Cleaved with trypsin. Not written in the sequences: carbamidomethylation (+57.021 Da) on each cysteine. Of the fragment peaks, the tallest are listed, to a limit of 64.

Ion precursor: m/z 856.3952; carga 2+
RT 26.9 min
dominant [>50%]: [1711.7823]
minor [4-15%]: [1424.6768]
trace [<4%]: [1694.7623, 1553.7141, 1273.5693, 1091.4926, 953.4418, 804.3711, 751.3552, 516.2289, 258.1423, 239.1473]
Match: SAEDLDKAMQNAYQK 90%
Molecular formula: C71H114N20O27S
Mass error: -7.3 ppm
Observed mass: 1710.776 Da
Specificity: one end was not made by the enzyme
Order not fixed by the main ion series: S1-A2, D4-L5, D6-K7, A8-K15
Peak annotations:
ion	m/z
y_8	953.4418
y_12	1424.6768
y_13	1553.7141
b_5	516.2289
y_2-NH3	258.1423
y_14-NH3++	804.3711